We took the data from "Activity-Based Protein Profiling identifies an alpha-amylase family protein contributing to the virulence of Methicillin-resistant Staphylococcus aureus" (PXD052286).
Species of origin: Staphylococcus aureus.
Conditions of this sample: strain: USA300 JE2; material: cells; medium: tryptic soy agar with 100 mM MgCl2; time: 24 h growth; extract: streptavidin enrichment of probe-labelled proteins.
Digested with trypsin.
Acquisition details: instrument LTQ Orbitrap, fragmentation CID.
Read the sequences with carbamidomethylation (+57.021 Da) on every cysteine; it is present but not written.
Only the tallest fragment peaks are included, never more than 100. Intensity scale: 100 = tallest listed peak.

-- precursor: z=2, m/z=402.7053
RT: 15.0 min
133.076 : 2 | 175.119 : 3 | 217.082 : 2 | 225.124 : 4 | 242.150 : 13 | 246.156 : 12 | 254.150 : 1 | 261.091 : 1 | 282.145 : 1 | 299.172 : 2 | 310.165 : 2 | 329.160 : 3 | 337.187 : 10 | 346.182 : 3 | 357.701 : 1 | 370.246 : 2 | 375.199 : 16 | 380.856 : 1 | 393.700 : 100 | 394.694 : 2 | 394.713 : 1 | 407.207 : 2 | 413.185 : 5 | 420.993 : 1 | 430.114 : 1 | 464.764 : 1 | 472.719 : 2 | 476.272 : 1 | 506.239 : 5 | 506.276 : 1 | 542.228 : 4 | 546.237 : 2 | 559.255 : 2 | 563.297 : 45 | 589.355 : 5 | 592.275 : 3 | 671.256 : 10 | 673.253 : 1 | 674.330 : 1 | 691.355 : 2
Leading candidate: QGLMEAR 99%
Mods: none
Elemental formula: C32H57N11O11S
Monoisotopic mass: 803.3960 Da
Error: +0.1 ppm
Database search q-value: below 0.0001
Observed mass: 803.396 Da
Residues whose order the peaks leave open: Q1-G2
Assigned peaks: 393.700 [precursor-H2O 2+]; 375.199 [y3]; 246.156 [y2]; 506.239 [y4]; 413.185 [b4-NH3]; 542.228 [b5-NH3]; 175.119 [y1]; 299.172 [b3]; 310.165 [y5 2+]; 559.255 [b5]; 261.091 [int. ME]; 282.145 [b3-NH3]